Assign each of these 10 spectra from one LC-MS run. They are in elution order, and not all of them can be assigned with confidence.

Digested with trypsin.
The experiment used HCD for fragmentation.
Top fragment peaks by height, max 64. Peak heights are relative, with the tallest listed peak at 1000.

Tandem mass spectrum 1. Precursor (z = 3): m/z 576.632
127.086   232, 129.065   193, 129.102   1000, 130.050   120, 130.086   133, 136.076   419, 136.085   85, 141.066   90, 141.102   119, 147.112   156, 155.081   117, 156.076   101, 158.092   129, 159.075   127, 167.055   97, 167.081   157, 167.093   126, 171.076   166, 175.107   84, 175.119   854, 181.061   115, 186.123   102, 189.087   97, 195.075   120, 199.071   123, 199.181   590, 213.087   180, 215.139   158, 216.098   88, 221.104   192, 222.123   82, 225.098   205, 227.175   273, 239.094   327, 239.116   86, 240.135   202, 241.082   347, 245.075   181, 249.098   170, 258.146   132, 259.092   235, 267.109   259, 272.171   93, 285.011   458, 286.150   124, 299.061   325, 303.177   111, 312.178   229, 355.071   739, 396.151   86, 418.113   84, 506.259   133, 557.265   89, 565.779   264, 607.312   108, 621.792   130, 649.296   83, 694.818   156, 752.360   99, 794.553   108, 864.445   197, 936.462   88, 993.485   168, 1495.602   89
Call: ILLEEHEKETH[Carbamidomethyl]HR (70%) or anything else (30%)
Marked peaks:
127.086   232 = unassigned, 129.065   193 = unassigned, 129.102   1000 = unassigned, 130.050   120 = unassigned, 130.086   133 = unassigned, 136.076   419 = unassigned, 136.085   85 = unassigned, 141.066   90 = unassigned, 141.102   119 = unassigned, 147.112   156 = unassigned, 155.081   117 = unassigned, 156.076   101 = unassigned, 158.092   129 = y1-NH3, 159.075   127 = unassigned, 167.055   97 = unassigned, 167.081   157 = unassigned, 167.093   126 = unassigned, 171.076   166 = unassigned, 175.107   84 = unassigned, 175.119   854 = y1, 181.061   115 = unassigned, 186.123   102 = unassigned, 189.087   97 = unassigned, 195.075   120 = unassigned, 199.071   123 = unassigned, 199.181   590 = a2, 213.087   180 = unassigned, 215.139   158 = unassigned, 216.098   88 = unassigned, 221.104   192 = unassigned, 222.123   82 = unassigned, 225.098   205 = unassigned, 227.175   273 = b2, 239.094   327 = unassigned, 239.116   86 = unassigned, 240.135   202 = unassigned, 241.082   347 = unassigned, 245.075   181 = unassigned, 249.098   170 = unassigned, 258.146   132 = unassigned, 259.092   235 = unassigned, 267.109   259 = unassigned, 272.171   93 = unassigned, 285.011   458 = unassigned, 286.150   124 = unassigned, 299.061   325 = unassigned, 303.177   111 = unassigned, 312.178   229 = y2, 355.071   739 = unassigned, 396.151   86 = int(EEH), 418.113   84 = unassigned, 506.259   133 = y3, 557.265   89 = y8-NH3²⁺, 565.779   264 = y8²⁺, 607.312   108 = y4, 621.792   130 = unassigned, 649.296   83 = unassigned, 694.818   156 = y10²⁺, 752.360   99 = unassigned, 794.553   108 = unassigned, 864.445   197 = b7, 936.462   88 = unassigned, 993.485   168 = y7, 1495.602   89 = unassigned

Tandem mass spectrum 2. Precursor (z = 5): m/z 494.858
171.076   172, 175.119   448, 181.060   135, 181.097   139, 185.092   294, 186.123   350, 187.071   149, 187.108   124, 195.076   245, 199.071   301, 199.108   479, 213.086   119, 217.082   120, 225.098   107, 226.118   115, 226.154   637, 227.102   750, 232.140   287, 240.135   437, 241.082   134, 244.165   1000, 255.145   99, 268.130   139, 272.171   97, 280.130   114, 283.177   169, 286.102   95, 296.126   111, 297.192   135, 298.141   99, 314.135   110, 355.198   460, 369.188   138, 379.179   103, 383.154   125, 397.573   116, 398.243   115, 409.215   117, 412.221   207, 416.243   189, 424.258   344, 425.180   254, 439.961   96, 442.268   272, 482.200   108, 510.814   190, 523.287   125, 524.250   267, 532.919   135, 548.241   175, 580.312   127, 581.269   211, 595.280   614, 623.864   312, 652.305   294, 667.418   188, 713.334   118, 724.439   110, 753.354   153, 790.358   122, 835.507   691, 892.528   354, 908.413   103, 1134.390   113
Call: SADATHVAPSESAPEKPAPK[Carbamidomethyl]PTPK (25%) or SADATHVAPSESAPEK[Carbamidomethyl]PAPKPTPK (15%) or anything else (60%)
These differ only in where the modification sits.
Marked peaks for the first candidate:
171.076   172 = unassigned, 175.119   448 = unassigned, 181.060   135 = unassigned, 181.097   139 = unassigned, 185.092   294 = unassigned, 186.123   350 = unassigned, 187.071   149 = unassigned, 187.108   124 = unassigned, 195.076   245 = unassigned, 199.071   301 = unassigned, 199.108   479 = unassigned, 213.086   119 = unassigned, 217.082   120 = unassigned, 225.098   107 = unassigned, 226.118   115 = unassigned, 226.154   637 = y2-H2O, 227.102   750 = unassigned, 232.140   287 = unassigned, 240.135   437 = unassigned, 241.082   134 = unassigned, 244.165   1000 = y2, 255.145   99 = unassigned, 268.130   139 = unassigned, 272.171   97 = unassigned, 280.130   114 = int(APE-H2O), 283.177   169 = unassigned, 286.102   95 = unassigned, 296.126   111 = int(PSE-H2O), 297.192   135 = int(KPA), 298.141   99 = int(APE), 314.135   110 = int(PSE), 355.198   460 = int(PEK), 369.188   138 = unassigned, 379.179   103 = unassigned, 383.154   125 = unassigned, 397.573   116 = unassigned, 398.243   115 = y7²⁺, 409.215   117 = unassigned, 412.221   207 = unassigned, 416.243   189 = y11³⁺, 424.258   344 = y4-H2O, 425.180   254 = int(DATH), 439.961   96 = unassigned, 442.268   272 = y4, 482.200   108 = unassigned, 510.814   190 = y9²⁺, 523.287   125 = int(PEKPA), 524.250   267 = unassigned, 532.919   135 = unassigned, 548.241   175 = unassigned, 580.312   127 = unassigned, 581.269   211 = unassigned, 595.280   614 = unassigned, 623.864   312 = y11²⁺, 652.305   294 = b14-H2O²⁺, 667.418   188 = unassigned, 713.334   118 = unassigned, 724.439   110 = y6, 753.354   153 = b8, 790.358   122 = unassigned, 835.507   691 = unassigned, 892.528   354 = y8, 908.413   103 = unassigned, 1134.390   113 = unassigned

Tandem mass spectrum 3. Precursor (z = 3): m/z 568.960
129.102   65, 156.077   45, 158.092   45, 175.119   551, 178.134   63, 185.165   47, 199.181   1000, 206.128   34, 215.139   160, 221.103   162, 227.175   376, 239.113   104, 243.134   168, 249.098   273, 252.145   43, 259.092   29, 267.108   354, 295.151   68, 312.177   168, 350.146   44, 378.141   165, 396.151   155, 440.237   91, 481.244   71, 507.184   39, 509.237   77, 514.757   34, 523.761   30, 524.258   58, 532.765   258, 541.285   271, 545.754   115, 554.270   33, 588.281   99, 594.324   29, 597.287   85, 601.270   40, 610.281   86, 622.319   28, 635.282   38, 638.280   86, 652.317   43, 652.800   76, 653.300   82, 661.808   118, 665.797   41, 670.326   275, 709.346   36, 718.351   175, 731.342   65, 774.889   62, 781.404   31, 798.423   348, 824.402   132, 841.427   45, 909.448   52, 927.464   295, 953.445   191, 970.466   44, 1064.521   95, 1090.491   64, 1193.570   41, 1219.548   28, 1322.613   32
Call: unidentified

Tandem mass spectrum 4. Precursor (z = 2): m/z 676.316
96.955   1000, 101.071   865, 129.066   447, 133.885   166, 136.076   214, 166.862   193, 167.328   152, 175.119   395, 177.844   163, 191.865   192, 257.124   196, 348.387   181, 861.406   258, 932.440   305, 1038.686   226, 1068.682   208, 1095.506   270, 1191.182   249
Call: AGQYADSAAENVR (90%)
Calculated monoisotopic mass: 1350.6164 Da; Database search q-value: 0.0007
Marked peaks:
96.955   1000 = unassigned, 101.071   865 = a2, 129.066   447 = b2, 133.885   166 = unassigned, 136.076   214 = Y immonium, 166.862   193 = unassigned, 167.328   152 = unassigned, 175.119   395 = y1, 177.844   163 = unassigned, 191.865   192 = unassigned, 257.124   196 = b3, 348.387   181 = unassigned, 861.406   258 = y8, 932.440   305 = y9, 1038.686   226 = unassigned, 1068.682   208 = unassigned, 1095.506   270 = y10, 1191.182   249 = unassigned

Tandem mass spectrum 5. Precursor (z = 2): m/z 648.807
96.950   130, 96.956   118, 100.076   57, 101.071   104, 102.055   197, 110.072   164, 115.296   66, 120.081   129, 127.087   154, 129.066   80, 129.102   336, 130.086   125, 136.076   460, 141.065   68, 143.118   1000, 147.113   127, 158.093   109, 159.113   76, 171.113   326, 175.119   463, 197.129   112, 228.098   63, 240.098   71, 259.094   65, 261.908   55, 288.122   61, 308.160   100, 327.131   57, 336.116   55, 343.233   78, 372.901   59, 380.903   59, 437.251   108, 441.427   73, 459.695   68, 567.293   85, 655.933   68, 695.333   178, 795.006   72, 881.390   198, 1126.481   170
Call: GIGSTGEEEYVR (75%) or anything else (25%)
Marked peaks:
96.950   130 = unassigned, 96.956   118 = unassigned, 100.076   57 = unassigned, 101.071   104 = unassigned, 102.055   197 = E immonium, 110.072   164 = unassigned, 115.296   66 = unassigned, 120.081   129 = unassigned, 127.087   154 = unassigned, 129.066   80 = unassigned, 129.102   336 = unassigned, 130.086   125 = unassigned, 136.076   460 = Y immonium, 141.065   68 = unassigned, 143.118   1000 = a2, 147.113   127 = unassigned, 158.093   109 = y1-NH3, 159.113   76 = unassigned, 171.113   326 = b2, 175.119   463 = y1, 197.129   112 = unassigned, 228.098   63 = unassigned, 240.098   71 = unassigned, 259.094   65 = int(EE), 261.908   55 = unassigned, 288.122   61 = unassigned, 308.160   100 = unassigned, 327.131   57 = unassigned, 336.116   55 = unassigned, 343.233   78 = unassigned, 372.901   59 = unassigned, 380.903   59 = unassigned, 437.251   108 = y3, 441.427   73 = unassigned, 459.695   68 = unassigned, 567.293   85 = unassigned, 655.933   68 = unassigned, 695.333   178 = y5, 795.006   72 = unassigned, 881.390   198 = y7, 1126.481   170 = y10

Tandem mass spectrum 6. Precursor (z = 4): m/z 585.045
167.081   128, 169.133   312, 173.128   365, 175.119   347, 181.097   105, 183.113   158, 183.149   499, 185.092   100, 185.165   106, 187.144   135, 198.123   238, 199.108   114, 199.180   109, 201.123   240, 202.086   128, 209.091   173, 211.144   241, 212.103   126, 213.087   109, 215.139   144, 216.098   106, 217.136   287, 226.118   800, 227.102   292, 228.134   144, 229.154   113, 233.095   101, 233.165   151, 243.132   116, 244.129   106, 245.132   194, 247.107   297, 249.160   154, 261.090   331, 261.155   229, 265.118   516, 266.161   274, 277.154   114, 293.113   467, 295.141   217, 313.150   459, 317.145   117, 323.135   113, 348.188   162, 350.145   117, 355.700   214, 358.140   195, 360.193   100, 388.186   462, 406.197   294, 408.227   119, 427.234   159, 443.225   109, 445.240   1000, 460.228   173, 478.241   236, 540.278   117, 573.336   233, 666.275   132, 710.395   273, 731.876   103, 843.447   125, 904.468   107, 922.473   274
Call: EYLMEPLPQSINPN[Deamidated]HKPSNK (85%) or anything else (15%)
Calculated monoisotopic mass: 2336.1471 Da; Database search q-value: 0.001
Marked peaks:
167.081   128 = unassigned, 169.133   312 = unassigned, 173.128   365 = unassigned, 175.119   347 = unassigned, 181.097   105 = unassigned, 183.113   158 = unassigned, 183.149   499 = unassigned, 185.092   100 = unassigned, 185.165   106 = unassigned, 187.144   135 = unassigned, 198.123   238 = unassigned, 199.108   114 = unassigned, 199.180   109 = unassigned, 201.123   240 = unassigned, 202.086   128 = unassigned, 209.091   173 = unassigned, 211.144   241 = unassigned, 212.103   126 = unassigned, 213.087   109 = unassigned, 215.139   144 = unassigned, 216.098   106 = unassigned, 217.136   287 = unassigned, 226.118   800 = unassigned, 227.102   292 = unassigned, 228.134   144 = unassigned, 229.154   113 = unassigned, 233.095   101 = unassigned, 233.165   151 = unassigned, 243.132   116 = unassigned, 244.129   106 = y2-NH3, 245.132   194 = unassigned, 247.107   297 = unassigned, 249.160   154 = unassigned, 261.090   331 = unassigned, 261.155   229 = y2, 265.118   516 = a2, 266.161   274 = unassigned, 277.154   114 = unassigned, 293.113   467 = b2, 295.141   217 = int(PQS-H2O), 313.150   459 = int(PQS), 317.145   117 = unassigned, 323.135   113 = unassigned, 348.188   162 = y3, 350.145   117 = int(PN[Deamidated]H), 355.700   214 = y6²⁺, 358.140   195 = int(MEP), 360.193   100 = unassigned, 388.186   462 = b3-H2O, 406.197   294 = b3, 408.227   119 = unassigned, 427.234   159 = y4-H2O, 443.225   109 = int(QSIN), 445.240   1000 = y4, 460.228   173 = unassigned, 478.241   236 = int(PN[Deamidated]HK), 540.278   117 = int(PQSIN), 573.336   233 = y5, 666.275   132 = b5, 710.395   273 = y6, 731.876   103 = unassigned, 843.447   125 = unassigned, 904.468   107 = y8-H2O, 922.473   274 = y8

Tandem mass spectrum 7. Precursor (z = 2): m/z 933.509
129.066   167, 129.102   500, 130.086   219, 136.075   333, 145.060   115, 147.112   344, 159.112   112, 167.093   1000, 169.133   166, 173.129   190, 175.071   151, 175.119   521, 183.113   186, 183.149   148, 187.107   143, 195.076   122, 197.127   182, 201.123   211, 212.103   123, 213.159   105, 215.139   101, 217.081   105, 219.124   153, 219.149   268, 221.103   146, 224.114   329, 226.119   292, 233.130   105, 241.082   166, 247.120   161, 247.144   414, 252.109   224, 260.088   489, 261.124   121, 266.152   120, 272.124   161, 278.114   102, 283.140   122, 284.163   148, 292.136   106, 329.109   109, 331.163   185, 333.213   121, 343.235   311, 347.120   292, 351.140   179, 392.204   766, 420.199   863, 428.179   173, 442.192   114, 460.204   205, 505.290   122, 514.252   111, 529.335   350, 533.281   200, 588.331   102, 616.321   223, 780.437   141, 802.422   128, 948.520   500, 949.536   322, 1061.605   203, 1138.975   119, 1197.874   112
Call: LSSGDVFVIPAGH[Carbamidomethyl]PVSVK (40%) or anything else (60%)
Marked peaks:
129.066   167 = unassigned, 129.102   500 = y1-H2O, 130.086   219 = y1-NH3, 136.075   333 = unassigned, 145.060   115 = unassigned, 147.112   344 = y1, 159.112   112 = unassigned, 167.093   1000 = unassigned, 169.133   166 = unassigned, 173.129   190 = a2, 175.071   151 = unassigned, 175.119   521 = unassigned, 183.113   186 = b2-H2O, 183.149   148 = unassigned, 187.107   143 = unassigned, 195.076   122 = unassigned, 197.127   182 = unassigned, 201.123   211 = b2, 212.103   123 = unassigned, 213.159   105 = unassigned, 215.139   101 = unassigned, 217.081   105 = unassigned, 219.124   153 = unassigned, 219.149   268 = unassigned, 221.103   146 = unassigned, 224.114   329 = unassigned, 226.119   292 = unassigned, 233.130   105 = unassigned, 241.082   166 = unassigned, 247.120   161 = unassigned, 247.144   414 = unassigned, 252.109   224 = unassigned, 260.088   489 = unassigned, 261.124   121 = unassigned, 266.152   120 = unassigned, 272.124   161 = unassigned, 278.114   102 = unassigned, 283.140   122 = unassigned, 284.163   148 = unassigned, 292.136   106 = unassigned, 329.109   109 = unassigned, 331.163   185 = unassigned, 333.213   121 = y3, 343.235   311 = unassigned, 347.120   292 = unassigned, 351.140   179 = unassigned, 392.204   766 = unassigned, 420.199   863 = unassigned, 428.179   173 = unassigned, 442.192   114 = b5-H2O, 460.204   205 = b5, 505.290   122 = unassigned, 514.252   111 = unassigned, 529.335   350 = y5, 533.281   200 = unassigned, 588.331   102 = unassigned, 616.321   223 = unassigned, 780.437   141 = y7, 802.422   128 = unassigned, 948.520   500 = y9, 949.536   322 = unassigned, 1061.605   203 = y10, 1138.975   119 = unassigned, 1197.874   112 = unassigned

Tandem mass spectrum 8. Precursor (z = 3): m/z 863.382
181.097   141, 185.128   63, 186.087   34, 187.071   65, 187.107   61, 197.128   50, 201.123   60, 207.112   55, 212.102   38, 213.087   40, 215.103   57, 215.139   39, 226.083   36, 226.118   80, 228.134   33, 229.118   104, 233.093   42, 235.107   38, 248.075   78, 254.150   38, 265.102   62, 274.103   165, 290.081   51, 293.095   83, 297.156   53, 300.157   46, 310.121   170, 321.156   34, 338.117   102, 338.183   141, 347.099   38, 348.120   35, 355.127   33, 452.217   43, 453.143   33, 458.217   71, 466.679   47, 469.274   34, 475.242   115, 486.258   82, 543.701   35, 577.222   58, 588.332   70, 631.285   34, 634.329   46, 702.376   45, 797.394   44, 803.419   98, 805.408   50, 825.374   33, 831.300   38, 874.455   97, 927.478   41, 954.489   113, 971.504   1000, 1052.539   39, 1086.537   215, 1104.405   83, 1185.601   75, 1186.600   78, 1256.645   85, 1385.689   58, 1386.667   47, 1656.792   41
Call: YC[Propionamide]DGSSFTGDVEAVDPATNLHYR (70%) or anything else (30%)
Marked peaks:
181.097   141 = unassigned, 185.128   63 = unassigned, 186.087   34 = unassigned, 187.071   65 = unassigned, 187.107   61 = int(DV-CO), 197.128   50 = unassigned, 201.123   60 = int(VE-CO), 207.112   55 = int(SF-CO), 212.102   38 = unassigned, 213.087   40 = int(DP), 215.103   57 = int(DV), 215.139   39 = unassigned, 226.083   36 = unassigned, 226.118   80 = unassigned, 228.134   33 = int(NL), 229.118   104 = int(VE), 233.093   42 = unassigned, 235.107   38 = int(SF), 248.075   78 = unassigned, 254.150   38 = unassigned, 265.102   62 = unassigned, 274.103   165 = int(TGD), 290.081   51 = int(C[Propionamide]D), 293.095   83 = unassigned, 297.156   53 = unassigned, 300.157   46 = int(VEA), 310.121   170 = a2, 321.156   34 = y2-NH3, 338.117   102 = b2, 338.183   141 = y2, 347.099   38 = unassigned, 348.120   35 = unassigned, 355.127   33 = unassigned, 452.217   43 = unassigned, 453.143   33 = b3, 458.217   71 = y3-NH3, 466.679   47 = unassigned, 469.274   34 = unassigned, 475.242   115 = y3, 486.258   82 = y8²⁺, 543.701   35 = unassigned, 577.222   58 = unassigned, 588.332   70 = y4, 631.285   34 = unassigned, 634.329   46 = int(PATNLH), 702.376   45 = y5, 797.394   44 = unassigned, 803.419   98 = y6, 805.408   50 = unassigned, 825.374   33 = unassigned, 831.300   38 = b7, 874.455   97 = y7, 927.478   41 = unassigned, 954.489   113 = y8-NH3, 971.504   1000 = y8, 1052.539   39 = unassigned, 1086.537   215 = y9, 1104.405   83 = b10, 1185.601   75 = y10, 1186.600   78 = y10 iso1, 1256.645   85 = y11, 1385.689   58 = y12, 1386.667   47 = unassigned, 1656.792   41 = y15

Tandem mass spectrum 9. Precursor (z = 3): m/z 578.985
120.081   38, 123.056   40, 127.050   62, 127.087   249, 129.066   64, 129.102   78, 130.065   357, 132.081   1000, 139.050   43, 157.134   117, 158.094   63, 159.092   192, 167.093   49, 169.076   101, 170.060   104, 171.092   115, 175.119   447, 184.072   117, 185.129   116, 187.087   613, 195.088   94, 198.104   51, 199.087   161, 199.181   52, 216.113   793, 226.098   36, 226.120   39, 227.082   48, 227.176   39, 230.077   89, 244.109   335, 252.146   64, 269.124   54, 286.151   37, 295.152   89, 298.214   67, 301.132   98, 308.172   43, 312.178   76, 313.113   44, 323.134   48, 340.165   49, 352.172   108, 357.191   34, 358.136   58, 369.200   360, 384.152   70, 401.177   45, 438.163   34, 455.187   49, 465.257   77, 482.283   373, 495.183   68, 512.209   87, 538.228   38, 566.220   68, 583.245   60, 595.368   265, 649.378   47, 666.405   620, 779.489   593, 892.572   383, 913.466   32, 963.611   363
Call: GWGADNK[Carbamyl]AIIAILGHR (90%)
Calculated monoisotopic mass: 1733.9325 Da; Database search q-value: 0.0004
Marked peaks:
120.081   38 = unassigned, 123.056   40 = unassigned, 127.050   62 = unassigned, 127.087   249 = unassigned, 129.066   64 = int(GA), 129.102   78 = unassigned, 130.065   357 = unassigned, 132.081   1000 = unassigned, 139.050   43 = unassigned, 157.134   117 = int(AI-CO), 158.094   63 = y1-NH3, 159.092   192 = W immonium, 167.093   49 = int(GH-CO), 169.076   101 = unassigned, 170.060   104 = unassigned, 171.092   115 = unassigned, 175.119   447 = y1, 184.072   117 = unassigned, 185.129   116 = int(AI), 187.087   613 = unassigned, 195.088   94 = int(GH), 198.104   51 = unassigned, 199.087   161 = unassigned, 199.181   52 = int(II-CO), 216.113   793 = a2, 226.098   36 = b2-H2O, 226.120   39 = unassigned, 227.082   48 = unassigned, 227.176   39 = int(II), 230.077   89 = int(DN), 244.109   335 = b2, 252.146   64 = unassigned, 269.124   54 = unassigned, 286.151   37 = int(NK[Carbamyl]), 295.152   89 = y2-NH3, 298.214   67 = int(AII), 301.132   98 = b3, 308.172   43 = int(LGH), 312.178   76 = y2, 313.113   44 = unassigned, 323.134   48 = unassigned, 340.165   49 = unassigned, 352.172   108 = y3-NH3, 357.191   34 = int(NK[Carbamyl]A), 358.136   58 = int(GADN), 369.200   360 = y3, 384.152   70 = unassigned, 401.177   45 = int(DNK[Carbamyl]), 438.163   34 = unassigned, 455.187   49 = unassigned, 465.257   77 = y4-NH3, 482.283   373 = y4, 495.183   68 = unassigned, 512.209   87 = unassigned, 538.228   38 = unassigned, 566.220   68 = unassigned, 583.245   60 = unassigned, 595.368   265 = y5, 649.378   47 = y6-NH3, 666.405   620 = y6, 779.489   593 = y7, 892.572   383 = y8, 913.466   32 = unassigned, 963.611   363 = y9

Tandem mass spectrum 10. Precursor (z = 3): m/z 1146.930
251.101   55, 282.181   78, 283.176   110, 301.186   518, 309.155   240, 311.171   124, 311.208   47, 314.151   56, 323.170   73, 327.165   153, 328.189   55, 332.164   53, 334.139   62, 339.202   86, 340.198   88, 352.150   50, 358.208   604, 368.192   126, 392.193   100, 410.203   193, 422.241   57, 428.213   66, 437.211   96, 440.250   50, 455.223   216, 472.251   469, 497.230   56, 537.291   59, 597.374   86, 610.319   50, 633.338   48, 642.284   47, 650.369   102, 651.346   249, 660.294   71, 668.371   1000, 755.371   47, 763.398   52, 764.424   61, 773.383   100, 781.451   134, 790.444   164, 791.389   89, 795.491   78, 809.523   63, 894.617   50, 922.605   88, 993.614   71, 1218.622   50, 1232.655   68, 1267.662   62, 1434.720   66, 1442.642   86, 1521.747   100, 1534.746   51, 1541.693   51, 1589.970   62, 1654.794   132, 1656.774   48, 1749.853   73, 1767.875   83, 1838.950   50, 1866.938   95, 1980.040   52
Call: LPAGTTSYLVNQDDEEDLRLVDLVIPVNGPGK as its M+1 isotope (65%) or LPAGTTSYLVN[Deamidated]QDDEEDLRLVDLVIPVNGPGK (15%) or LPAGTTSYLVNQ[Deamidated]DDEEDLRLVDLVIPVNGPGK (5%)
Marked peaks for the first candidate:
251.101   55 = int(SY), 282.181   78 = b3, 283.176   110 = y3-H2O, 301.186   518 = y3, 309.155   240 = unassigned, 311.171   124 = int(PVN), 311.208   47 = a4, 314.151   56 = unassigned, 323.170   73 = unassigned, 327.165   153 = int(PAGT), 328.189   55 = unassigned, 332.164   53 = unassigned, 334.139   62 = int(TSY-H2O), 339.202   86 = b4, 340.198   88 = y4-H2O, 352.150   50 = int(TSY), 358.208   604 = y4, 368.192   126 = int(PVNG), 392.193   100 = unassigned, 410.203   193 = unassigned, 422.241   57 = b5-H2O, 428.213   66 = int(PAGTT), 437.211   96 = unassigned, 440.250   50 = b5, 455.223   216 = y5-NH3, 472.251   469 = y5, 497.230   56 = unassigned, 537.291   59 = unassigned, 597.374   86 = unassigned, 610.319   50 = b7-H2O, 633.338   48 = unassigned, 642.284   47 = unassigned, 650.369   102 = unassigned, 651.346   249 = y7-NH3, 660.294   71 = unassigned, 668.371   1000 = y7, 755.371   47 = unassigned, 763.398   52 = a8, 764.424   61 = y8-NH3, 773.383   100 = b8-H2O, 781.451   134 = y8, 790.444   164 = unassigned, 791.389   89 = b8, 795.491   78 = y15²⁺, 809.523   63 = unassigned, 894.617   50 = unassigned, 922.605   88 = unassigned, 993.614   71 = y10, 1218.622   50 = unassigned, 1232.655   68 = unassigned, 1267.662   62 = y23²⁺, 1434.720   66 = unassigned, 1442.642   86 = unassigned, 1521.747   100 = unassigned, 1534.746   51 = unassigned, 1541.693   51 = unassigned, 1589.970   62 = y15, 1654.794   132 = unassigned, 1656.774   48 = unassigned, 1749.853   73 = unassigned, 1767.875   83 = unassigned, 1838.950   50 = unassigned, 1866.938   95 = unassigned, 1980.040   52 = unassigned